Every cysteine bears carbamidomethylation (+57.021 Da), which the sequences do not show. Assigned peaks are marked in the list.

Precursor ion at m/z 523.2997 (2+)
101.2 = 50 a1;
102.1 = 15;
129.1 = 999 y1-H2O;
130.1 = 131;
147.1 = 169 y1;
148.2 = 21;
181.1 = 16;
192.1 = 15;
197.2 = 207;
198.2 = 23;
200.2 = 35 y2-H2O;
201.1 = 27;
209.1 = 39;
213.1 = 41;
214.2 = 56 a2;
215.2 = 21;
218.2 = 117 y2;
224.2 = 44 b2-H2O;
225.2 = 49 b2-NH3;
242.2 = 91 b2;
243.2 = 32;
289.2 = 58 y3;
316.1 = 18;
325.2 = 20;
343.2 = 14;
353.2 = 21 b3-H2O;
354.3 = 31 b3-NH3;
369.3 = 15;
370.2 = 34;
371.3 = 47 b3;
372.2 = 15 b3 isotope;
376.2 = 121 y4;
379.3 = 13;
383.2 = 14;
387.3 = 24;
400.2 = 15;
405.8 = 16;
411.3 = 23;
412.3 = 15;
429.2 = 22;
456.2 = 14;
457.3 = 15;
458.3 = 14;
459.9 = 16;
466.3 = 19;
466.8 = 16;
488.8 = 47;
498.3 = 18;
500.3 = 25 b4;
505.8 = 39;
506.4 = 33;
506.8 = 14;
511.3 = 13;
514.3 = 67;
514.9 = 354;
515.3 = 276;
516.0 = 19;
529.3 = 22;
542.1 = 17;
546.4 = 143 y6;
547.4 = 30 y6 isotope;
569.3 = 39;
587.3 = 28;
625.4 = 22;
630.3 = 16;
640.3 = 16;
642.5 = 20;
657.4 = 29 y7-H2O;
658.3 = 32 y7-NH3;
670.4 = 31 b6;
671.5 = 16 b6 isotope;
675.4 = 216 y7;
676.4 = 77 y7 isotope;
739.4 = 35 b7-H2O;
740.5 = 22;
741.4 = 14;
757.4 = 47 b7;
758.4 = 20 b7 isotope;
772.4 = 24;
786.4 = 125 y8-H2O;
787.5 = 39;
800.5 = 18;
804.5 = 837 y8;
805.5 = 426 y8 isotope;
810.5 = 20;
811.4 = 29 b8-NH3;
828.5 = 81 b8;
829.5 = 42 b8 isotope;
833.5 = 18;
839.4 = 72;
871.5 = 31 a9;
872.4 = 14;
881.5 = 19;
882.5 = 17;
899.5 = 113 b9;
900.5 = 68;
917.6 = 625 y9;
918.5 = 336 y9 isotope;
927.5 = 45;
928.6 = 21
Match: KIEEGLSAAK
Probability correct: 0.99
Not ruled out: none in contention
Modifications: none | Elemental formula: C45H80N12O16 | Precursor mass error: +3.2 ppm | Share of listed intensity explained: 69% | Protein: SHOCT domain-containing protein (Nmar_1021, A9A3I5) | Position in protein: 71-80 | Species: Nitrosopumilus maritimus

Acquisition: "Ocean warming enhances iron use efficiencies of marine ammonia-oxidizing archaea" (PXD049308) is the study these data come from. Sample source (organism): Nitrosopumilus maritimus SCM1. Conditions of this sample: strain: SCM1; material: whole cells; medium: trace metal clean medium with 1 mM ammonia. For digestion, trypsin was used. The mass spectrometer was Orbitrap Fusion. Fragment m/z values are accurate only to about 0.5.